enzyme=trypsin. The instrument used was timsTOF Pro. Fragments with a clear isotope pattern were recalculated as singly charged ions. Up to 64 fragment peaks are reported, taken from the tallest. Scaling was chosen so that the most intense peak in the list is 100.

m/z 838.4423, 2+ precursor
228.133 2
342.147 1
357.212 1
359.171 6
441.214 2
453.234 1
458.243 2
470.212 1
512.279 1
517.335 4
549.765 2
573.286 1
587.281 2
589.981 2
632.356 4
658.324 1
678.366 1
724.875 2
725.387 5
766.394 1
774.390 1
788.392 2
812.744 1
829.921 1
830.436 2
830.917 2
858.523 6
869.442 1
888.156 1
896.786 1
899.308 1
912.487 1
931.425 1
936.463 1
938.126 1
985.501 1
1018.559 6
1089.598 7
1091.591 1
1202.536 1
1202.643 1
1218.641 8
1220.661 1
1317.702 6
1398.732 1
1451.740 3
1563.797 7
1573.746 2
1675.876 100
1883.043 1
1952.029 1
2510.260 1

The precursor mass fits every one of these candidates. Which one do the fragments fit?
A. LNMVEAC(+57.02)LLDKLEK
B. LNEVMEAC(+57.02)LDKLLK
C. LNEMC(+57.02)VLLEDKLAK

A - LNMVEAC(+57.02)LLDKLEK.

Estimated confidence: 0.99
Fragment ions:
  1675.88 prec
  1218.64 y(10)
  1089.60 y(9)
  359.17 b(3)
  858.52 y(7)
  1317.70 y(11)
  1018.56 y(8)
  517.34 y(4)
  632.36 y(5)
  587.28 b(5)
  441.21 b(4)-NH3
  228.13 b(2)
  724.88 y(12)(2+)
  458.24 b(4)
  342.15 b(3)-NH3
  829.92 prec-NH3(2+)
  931.43 b(8)
  357.21 LDK internal
  658.32 b(6)